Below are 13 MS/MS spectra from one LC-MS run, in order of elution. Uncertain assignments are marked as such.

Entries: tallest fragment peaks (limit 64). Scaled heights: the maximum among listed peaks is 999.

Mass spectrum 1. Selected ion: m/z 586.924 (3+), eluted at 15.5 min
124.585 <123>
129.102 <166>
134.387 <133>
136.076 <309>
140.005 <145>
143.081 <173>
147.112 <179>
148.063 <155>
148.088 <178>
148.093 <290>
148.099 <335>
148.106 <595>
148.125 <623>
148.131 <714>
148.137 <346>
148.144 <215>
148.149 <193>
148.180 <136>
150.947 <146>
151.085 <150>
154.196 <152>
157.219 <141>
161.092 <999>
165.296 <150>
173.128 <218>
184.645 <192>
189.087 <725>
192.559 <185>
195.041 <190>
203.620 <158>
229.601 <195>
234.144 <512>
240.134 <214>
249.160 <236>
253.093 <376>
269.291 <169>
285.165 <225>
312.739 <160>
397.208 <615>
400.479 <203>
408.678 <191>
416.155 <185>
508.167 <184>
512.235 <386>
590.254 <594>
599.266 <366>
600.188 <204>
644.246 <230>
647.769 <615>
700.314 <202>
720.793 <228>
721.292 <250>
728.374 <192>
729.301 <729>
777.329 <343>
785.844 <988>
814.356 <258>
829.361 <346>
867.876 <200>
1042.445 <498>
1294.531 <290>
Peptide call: no confident match
Neutral mass: 1757.750 Da

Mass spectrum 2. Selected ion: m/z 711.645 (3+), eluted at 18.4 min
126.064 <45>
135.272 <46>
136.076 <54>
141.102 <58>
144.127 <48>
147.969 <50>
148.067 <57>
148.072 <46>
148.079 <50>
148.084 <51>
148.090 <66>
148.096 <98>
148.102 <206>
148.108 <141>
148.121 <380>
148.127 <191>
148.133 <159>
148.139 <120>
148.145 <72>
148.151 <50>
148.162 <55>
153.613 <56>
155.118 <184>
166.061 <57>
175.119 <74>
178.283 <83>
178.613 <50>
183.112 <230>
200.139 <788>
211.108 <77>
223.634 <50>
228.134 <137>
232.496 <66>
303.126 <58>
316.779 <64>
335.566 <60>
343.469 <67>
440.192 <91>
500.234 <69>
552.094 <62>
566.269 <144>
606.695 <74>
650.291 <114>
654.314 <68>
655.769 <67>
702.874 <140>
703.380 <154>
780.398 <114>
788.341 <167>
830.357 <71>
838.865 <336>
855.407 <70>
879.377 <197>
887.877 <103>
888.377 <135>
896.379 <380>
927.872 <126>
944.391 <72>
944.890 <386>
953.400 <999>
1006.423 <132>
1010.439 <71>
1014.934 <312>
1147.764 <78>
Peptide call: NLNDTNYNRM(ox)WEYNNR
Match probability: 90%
Next best: none
Chemical formula: C89H129N29O31S | Calculated monoisotopic mass: 2131.9130 Da | Neutral mass: 2131.913 Da
Labelled peaks: imm. Y (136.076), y1 (175.119), a2 (200.139), b2-NH3 (211.108), b2 (228.134), y4 (566.269), y11²⁺ (788.341), y12-NH3²⁺ (830.357), y12²⁺ (838.865), y13²⁺ (896.379), y14-H2O²⁺ (944.391), y14-NH3²⁺ (944.890), y14²⁺ (953.400)

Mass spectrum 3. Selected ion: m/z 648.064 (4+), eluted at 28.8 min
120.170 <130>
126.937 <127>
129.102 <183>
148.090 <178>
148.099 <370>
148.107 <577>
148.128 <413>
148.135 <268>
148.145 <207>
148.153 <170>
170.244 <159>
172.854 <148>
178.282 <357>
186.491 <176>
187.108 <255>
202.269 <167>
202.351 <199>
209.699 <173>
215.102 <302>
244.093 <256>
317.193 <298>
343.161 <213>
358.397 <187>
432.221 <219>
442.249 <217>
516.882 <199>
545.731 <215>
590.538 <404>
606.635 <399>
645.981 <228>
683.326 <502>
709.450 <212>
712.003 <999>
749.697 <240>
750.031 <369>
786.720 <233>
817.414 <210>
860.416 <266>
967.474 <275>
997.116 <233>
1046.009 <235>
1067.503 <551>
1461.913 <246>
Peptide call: VDQLSNDVNAMRSDVQAAKDDAAR
Match probability: 90%
Next best: none
Chemical formula: C103H173N35O41S | Calculated monoisotopic mass: 2588.2249 Da | Neutral mass: 2588.227 Da
Labelled peaks: a2 (187.108), b2 (215.102), y3 (317.193), b3 (343.161), y4 (432.221), y17³⁺ (606.635), y20³⁺ (712.003), y21³⁺ (749.697), y21³⁺ isotope (750.031), y8 (817.414), y20²⁺ (1067.503)

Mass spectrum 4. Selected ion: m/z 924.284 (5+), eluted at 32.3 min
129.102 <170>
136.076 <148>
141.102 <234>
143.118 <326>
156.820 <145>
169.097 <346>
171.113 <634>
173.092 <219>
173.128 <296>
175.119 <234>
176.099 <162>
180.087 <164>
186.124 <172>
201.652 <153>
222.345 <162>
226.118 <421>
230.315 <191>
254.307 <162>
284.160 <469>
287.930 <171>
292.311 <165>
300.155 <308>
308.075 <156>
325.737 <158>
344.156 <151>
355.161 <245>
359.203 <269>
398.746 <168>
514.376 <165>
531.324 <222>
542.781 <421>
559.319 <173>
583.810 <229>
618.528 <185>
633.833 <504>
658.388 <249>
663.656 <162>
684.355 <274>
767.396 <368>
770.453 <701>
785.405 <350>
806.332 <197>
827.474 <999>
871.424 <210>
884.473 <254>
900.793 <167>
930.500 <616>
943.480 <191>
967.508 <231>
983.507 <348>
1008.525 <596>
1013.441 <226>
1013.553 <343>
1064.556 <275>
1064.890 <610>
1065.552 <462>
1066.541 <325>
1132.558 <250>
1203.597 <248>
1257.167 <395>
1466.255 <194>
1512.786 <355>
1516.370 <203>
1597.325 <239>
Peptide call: unassigned
Neutral mass: 4616.384 Da

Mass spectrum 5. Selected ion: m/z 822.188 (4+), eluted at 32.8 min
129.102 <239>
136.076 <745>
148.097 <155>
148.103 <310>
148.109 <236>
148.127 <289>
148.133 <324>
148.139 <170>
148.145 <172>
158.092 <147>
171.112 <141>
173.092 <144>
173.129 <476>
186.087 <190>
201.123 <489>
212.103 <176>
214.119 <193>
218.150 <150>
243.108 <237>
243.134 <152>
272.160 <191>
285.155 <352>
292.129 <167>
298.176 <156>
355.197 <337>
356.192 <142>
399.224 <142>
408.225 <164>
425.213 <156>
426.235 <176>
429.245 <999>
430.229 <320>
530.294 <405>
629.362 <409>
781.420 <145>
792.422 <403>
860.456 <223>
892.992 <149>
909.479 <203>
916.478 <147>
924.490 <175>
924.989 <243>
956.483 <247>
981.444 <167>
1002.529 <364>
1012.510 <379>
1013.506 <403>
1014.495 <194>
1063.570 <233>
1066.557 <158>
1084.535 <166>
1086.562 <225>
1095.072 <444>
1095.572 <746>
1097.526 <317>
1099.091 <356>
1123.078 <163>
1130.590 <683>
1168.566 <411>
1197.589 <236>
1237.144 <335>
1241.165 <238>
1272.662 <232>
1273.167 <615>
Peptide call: SLATAAGAVAGGVAGQGVQSAM(ox)NKTQGVELEIRK
Match probability: 90%
Next best: none
Chemical formula: C137H237N43O48S | Calculated monoisotopic mass: 3284.7147 Da | Neutral mass: 3284.723 Da
Labelled peaks: y1-H2O (129.102), a2 (173.129), internal-AGG (186.087), b2 (201.123), internal-GGV (214.119), internal-GQG (243.108), b3 (272.160), internal-QGV (285.155), b4-H2O (355.197), internal-VAGQ (356.192), internal-GVEL (399.224), b5-H2O (426.235), y13²⁺ (781.420), y15²⁺ (860.456), b12-H2O (909.479), y16²⁺ (924.490), y16²⁺ isotope (924.989), y18²⁺ (1002.529), y19²⁺ (1066.557), y20-NH3²⁺ (1086.562), y20²⁺ (1095.072), y20²⁺ isotope (1095.572), y21²⁺ (1130.590), y24²⁺ (1237.144), y25²⁺ (1272.662), y25²⁺ isotope (1273.167)

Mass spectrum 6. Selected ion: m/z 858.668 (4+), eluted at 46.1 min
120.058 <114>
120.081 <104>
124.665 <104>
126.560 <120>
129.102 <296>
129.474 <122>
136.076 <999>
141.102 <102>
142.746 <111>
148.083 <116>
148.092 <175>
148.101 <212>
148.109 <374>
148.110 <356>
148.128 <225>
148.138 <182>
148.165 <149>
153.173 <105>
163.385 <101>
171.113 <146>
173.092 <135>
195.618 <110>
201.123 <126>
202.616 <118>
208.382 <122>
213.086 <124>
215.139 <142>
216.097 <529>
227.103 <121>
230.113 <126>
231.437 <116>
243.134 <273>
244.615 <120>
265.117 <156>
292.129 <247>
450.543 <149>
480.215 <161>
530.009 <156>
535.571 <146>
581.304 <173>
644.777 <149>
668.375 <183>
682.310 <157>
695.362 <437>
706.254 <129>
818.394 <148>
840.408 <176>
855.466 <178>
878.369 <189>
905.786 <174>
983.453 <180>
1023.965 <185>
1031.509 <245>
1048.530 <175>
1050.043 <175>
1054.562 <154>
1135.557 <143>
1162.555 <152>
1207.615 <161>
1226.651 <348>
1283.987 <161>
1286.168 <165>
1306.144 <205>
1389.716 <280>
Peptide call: unassigned
Neutral mass: 3430.643 Da

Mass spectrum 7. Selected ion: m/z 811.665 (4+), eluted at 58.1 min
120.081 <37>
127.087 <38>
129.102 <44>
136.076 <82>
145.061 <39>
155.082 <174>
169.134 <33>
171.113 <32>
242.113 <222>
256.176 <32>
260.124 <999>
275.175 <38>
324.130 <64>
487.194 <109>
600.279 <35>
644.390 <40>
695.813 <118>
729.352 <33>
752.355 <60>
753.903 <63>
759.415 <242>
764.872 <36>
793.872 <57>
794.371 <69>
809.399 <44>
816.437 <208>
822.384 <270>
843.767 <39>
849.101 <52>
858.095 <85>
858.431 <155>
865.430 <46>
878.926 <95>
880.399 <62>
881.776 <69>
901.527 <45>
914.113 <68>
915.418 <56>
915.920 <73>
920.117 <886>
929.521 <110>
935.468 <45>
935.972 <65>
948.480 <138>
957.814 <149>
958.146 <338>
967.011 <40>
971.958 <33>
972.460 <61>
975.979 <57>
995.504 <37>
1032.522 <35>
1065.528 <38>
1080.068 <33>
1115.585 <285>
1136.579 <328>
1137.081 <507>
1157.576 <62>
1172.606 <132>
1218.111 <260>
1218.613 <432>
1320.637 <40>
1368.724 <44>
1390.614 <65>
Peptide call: VRQFLDGIADGPVPFRYPAGDYHADLLPGS
Match probability: 99%
Next best: none
Chemical formula: C149H219N39O43 | Calculated monoisotopic mass: 3242.6149 Da | Neutral mass: 3242.631 Da
Labelled peaks: b2-NH3²⁺ (120.081), internal-GP-CO (127.087), imm. Y (136.076), y2-H2O (145.061), internal-GP (155.082), internal-GI (171.113), y3-H2O (242.113), b2 (256.176), y3 (260.124), internal-HAD (324.130), internal-DYHA (487.194), b5 (644.390), b6 (759.415), b7 (816.437), b23³⁺ (858.095), b23³⁺ isotope (858.431), b24³⁺ (881.776), a8 (901.527), b25³⁺ (920.117), b8 (929.521), b26³⁺ (957.814), b26³⁺ isotope (958.146), b27³⁺ (995.504), b10 (1115.585), b21²⁺ (1136.579), b21²⁺ isotope (1137.081), b11 (1172.606), b22²⁺ (1218.111), b22²⁺ isotope (1218.613), b13 (1368.724)

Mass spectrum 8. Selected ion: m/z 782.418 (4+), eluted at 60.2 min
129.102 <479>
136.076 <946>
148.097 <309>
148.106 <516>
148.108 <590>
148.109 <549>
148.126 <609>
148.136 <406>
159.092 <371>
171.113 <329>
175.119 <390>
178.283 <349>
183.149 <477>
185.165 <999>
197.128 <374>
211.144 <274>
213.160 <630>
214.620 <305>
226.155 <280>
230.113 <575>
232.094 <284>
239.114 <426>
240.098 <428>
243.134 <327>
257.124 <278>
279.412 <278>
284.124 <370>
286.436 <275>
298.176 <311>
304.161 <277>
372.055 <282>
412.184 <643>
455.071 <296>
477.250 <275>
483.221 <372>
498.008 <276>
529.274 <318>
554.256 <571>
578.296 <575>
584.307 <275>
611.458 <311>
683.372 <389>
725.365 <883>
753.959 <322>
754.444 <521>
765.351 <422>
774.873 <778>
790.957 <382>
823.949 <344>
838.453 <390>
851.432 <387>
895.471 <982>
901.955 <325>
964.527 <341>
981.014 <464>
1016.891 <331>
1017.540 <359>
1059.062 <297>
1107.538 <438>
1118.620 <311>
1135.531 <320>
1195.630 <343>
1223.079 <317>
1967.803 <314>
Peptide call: VITPVFKPIGVHEDNWQATVGLFTGAMAK
Match probability: 90%
Next best: none
Chemical formula: C145H224N36O39S | Calculated monoisotopic mass: 3125.6372 Da | Neutral mass: 3125.643 Da
Labelled peaks: y1-H2O (129.102), imm. W (159.092), a2 (185.165), b2 (213.160), internal-TGA (230.113), internal-TPV (298.176), y5 (477.250), y6 (578.296), y7 (725.365), b15²⁺ (823.949), y8 (838.453), y9 (895.471), b17²⁺ (981.014)

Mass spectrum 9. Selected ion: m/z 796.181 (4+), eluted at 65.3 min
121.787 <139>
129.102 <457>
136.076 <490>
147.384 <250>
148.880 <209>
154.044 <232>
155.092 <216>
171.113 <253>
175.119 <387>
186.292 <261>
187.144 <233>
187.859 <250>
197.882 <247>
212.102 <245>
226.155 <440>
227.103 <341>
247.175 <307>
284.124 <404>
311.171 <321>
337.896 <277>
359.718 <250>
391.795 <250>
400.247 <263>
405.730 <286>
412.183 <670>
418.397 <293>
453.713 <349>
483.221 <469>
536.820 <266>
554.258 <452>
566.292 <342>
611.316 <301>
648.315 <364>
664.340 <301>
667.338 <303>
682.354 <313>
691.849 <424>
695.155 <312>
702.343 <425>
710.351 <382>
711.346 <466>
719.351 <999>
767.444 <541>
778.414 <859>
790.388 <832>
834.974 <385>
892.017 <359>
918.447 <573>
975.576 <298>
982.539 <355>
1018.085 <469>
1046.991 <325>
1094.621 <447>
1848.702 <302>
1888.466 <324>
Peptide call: VSRDPDVVLLADKLFLPGVGTAQAAMDQVR
Match probability: 90%
Next best: none
Chemical formula: C140H233N39O43S | Calculated monoisotopic mass: 3180.6965 Da | Neutral mass: 3180.695 Da
Labelled peaks: y1 (175.119), internal-PGVG (311.171), y5 (648.315), y14-H2O²⁺ (691.849), y6 (719.351), y7 (790.388), b15²⁺ (834.974), y8 (918.447), b19²⁺ (1018.085), b10 (1094.621)

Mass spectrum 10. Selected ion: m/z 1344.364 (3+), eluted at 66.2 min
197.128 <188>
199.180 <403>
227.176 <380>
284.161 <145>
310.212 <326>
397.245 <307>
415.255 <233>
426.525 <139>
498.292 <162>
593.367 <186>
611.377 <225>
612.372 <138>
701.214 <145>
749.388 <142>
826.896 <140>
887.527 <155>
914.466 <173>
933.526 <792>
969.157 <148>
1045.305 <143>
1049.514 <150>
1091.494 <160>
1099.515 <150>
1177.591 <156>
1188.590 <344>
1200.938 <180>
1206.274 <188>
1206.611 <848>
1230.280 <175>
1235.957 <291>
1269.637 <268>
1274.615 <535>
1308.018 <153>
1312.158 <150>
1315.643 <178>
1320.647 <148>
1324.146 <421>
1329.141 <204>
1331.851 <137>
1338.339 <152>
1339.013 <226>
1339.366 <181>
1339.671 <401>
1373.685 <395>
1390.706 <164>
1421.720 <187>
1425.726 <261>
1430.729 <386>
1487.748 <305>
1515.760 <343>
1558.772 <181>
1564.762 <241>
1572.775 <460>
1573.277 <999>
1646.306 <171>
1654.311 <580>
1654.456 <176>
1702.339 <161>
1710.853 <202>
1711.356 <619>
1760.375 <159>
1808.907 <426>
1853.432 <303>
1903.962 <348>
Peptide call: LLTSPVLYNGNLVVGDSEGYLHWINVEDGRFVAQQK
Match probability: 90%
Next best: none
Chemical formula: C183H280N48O55 | Calculated monoisotopic mass: 4030.0589 Da | Neutral mass: 4030.070 Da
Labelled peaks: internal-PV (197.128), a2 (199.180), b2 (227.176), internal-SPV (284.161), b3-H2O (310.212), b4-H2O (397.245), b4 (415.255), b6-H2O (593.367), b6 (611.377), b8 (887.527), y8 (933.526), y10 (1177.591), y20²⁺ (1188.590), y22²⁺ (1274.615), y23-NH3²⁺ (1315.643), y23²⁺ (1324.146), y24²⁺ (1373.685), y12 (1390.706), y25-NH3²⁺ (1421.720), y27²⁺ (1515.760), y28²⁺ (1572.775), y28²⁺ isotope (1573.277), y29²⁺ (1654.311), y30-NH3²⁺ (1702.339), y30²⁺ (1710.853), y30²⁺ isotope (1711.356), y31²⁺ (1760.375), y32²⁺ (1808.907)

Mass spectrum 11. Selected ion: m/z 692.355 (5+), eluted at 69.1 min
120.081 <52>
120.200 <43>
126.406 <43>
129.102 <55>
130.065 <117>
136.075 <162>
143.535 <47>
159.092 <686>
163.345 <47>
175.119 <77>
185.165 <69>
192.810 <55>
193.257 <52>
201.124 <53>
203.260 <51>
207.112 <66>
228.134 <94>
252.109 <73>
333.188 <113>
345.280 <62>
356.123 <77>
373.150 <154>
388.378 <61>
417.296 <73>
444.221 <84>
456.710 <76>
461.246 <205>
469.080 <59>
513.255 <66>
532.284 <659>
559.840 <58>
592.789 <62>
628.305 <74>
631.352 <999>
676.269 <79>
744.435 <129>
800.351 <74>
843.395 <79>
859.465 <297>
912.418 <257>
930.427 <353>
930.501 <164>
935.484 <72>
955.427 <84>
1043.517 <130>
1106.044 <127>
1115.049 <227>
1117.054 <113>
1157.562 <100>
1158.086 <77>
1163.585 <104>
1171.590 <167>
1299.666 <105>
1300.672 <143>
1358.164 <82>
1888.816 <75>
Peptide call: AGTVRDDAGSLGGYLNLVHTSSGLWADIVAQGTR
Match probability: 90%
Next best: none
Chemical formula: C149H237N45O50 | Calculated monoisotopic mass: 3456.7386 Da | Neutral mass: 3456.739 Da
Labelled peaks: imm. Y (136.075), imm. W (159.092), y1 (175.119), internal-TV (201.124), internal-LN (228.134), y3 (333.188), internal-WAD (373.150), y4-NH3 (444.221), b10-H2O²⁺ (456.710), y4 (461.246), b11-H2O²⁺ (513.255), y5 (532.284), y6 (631.352), y7 (744.435), b9 (843.395), y8 (859.465), b10-H2O (912.418), b10 (930.427), y9 (930.501), b11 (1043.517), b23-H2O²⁺ (1106.044), b23²⁺ (1115.049), b13 (1157.562), b24²⁺ (1171.590), y25-NH3²⁺ (1299.666)

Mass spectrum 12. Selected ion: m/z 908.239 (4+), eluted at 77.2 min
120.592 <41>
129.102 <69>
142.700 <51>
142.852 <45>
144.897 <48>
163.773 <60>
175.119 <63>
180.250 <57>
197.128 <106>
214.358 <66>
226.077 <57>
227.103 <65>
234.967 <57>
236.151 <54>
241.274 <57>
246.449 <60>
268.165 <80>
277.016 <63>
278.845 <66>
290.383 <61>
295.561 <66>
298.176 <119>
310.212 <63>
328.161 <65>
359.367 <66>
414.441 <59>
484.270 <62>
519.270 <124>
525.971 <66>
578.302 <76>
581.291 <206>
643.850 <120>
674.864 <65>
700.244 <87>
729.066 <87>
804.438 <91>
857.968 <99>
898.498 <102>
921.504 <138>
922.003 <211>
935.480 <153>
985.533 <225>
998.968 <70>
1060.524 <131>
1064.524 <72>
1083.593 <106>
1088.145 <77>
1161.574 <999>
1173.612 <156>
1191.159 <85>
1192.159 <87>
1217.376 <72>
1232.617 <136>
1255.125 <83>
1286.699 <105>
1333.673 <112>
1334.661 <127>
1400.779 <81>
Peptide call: ARLDVSTTESLLIDKAQQLTLTAPEMTALVGGMR
Match probability: 90%
Next best: none
Chemical formula: C155H269N43O52S2 | Calculated monoisotopic mass: 3628.9168 Da | Neutral mass: 3628.927 Da
Labelled peaks: y1 (175.119), internal-PE (227.103), internal-AQQ (328.161), y5 (519.270), b11-H2O²⁺ (578.302), y11²⁺ (581.291), b12²⁺ (643.850), y8 (804.438), b17²⁺ (921.504), b17²⁺ isotope (922.003), y9 (935.480), b18²⁺ (985.533), b10 (1060.524), y10 (1064.524), b20-H2O²⁺ (1083.593), y11 (1161.574), b11 (1173.612), b22-NH3²⁺ (1191.159), y12 (1232.617), b12 (1286.699)

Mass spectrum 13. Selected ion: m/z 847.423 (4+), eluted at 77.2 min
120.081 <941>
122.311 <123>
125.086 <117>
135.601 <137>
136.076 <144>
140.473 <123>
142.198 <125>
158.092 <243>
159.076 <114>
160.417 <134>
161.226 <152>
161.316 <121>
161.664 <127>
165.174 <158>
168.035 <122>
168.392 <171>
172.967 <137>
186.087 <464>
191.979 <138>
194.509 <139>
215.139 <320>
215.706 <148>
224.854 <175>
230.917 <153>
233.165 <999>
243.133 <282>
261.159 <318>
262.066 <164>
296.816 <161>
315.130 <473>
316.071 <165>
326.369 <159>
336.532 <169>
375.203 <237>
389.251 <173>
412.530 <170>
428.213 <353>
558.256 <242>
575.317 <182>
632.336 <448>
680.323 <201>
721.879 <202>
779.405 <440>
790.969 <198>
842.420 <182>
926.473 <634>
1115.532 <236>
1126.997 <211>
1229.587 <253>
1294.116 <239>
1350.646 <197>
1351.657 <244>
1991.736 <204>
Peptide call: FLNAEIIEDILDRTAAQDGDM(ox)IFFGADNKK
Match probability: 90%
Next best: none
Chemical formula: C149H232N38O50S | Calculated monoisotopic mass: 3385.6500 Da | Neutral mass: 3385.663 Da
Labelled peaks: imm. F (120.081), a2 (233.165), b2 (261.159), internal-NAE (315.130), b3 (375.203), y3 (389.251), internal-LNAE (428.213), y15³⁺ (558.256), y5 (575.317), y6 (632.336), y7 (779.405), y8 (926.473)

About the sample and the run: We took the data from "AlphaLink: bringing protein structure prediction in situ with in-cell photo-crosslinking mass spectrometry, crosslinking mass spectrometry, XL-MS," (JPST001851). Sample from Escherichia coli. Photo-leucine labelled E. coli UV-crosslinked in cells; membrane enrichment, SDS-PAGE in-gel trypsin digestion, SCX then SEC fractionation; C18 nanoLC on Orbitrap Fusion Lumos, DDA, decision-tree HCD, Orbitrap MS2. Conditions of this sample: run type: fraction series; strain: K12; material: cells; treatment: photo-leucine labelling and in-cell UV crosslinking; dose: 0.75 mM photo-leucine; time: 22 h growth; medium: M9 minimal medium with 0.2% glucose; extract: membrane fraction, crosslinked peptides enriched by SCX and SEC; fraction: SCX18_SEC6. Proteins were digested with trypsin. The data come from Orbitrap Fusion Lumos.